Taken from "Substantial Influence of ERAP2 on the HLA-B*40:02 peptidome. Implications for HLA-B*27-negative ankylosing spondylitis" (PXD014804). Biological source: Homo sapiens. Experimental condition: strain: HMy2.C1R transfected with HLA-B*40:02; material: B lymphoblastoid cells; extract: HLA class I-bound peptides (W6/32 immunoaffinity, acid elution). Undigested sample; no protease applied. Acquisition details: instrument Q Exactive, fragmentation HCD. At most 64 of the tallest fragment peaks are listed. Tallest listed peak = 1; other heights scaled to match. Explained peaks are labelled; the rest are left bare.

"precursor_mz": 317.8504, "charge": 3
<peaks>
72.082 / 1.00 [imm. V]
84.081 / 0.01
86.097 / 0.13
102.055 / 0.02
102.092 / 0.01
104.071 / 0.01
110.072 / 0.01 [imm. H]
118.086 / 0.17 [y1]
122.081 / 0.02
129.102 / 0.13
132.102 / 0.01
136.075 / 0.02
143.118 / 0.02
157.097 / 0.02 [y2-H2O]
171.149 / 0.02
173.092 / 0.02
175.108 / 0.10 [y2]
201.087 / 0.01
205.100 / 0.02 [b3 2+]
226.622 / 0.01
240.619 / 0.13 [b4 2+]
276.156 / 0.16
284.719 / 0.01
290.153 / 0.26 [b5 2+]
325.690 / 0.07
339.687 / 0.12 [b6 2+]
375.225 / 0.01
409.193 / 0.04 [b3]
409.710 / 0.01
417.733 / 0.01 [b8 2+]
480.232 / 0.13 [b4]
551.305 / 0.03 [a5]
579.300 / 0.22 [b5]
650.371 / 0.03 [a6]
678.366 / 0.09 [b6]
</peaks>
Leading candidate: RDHAVVVGV [0.99]
PTMs: none; Chemical formula: C41H70N14O12; Theoretical neutral mass: 950.5298 Da; Mass error: -0.4 ppm; Bonds covered: 6 of 8; Neutral mass: 950.529 Da; Order taken from the database: R1-H3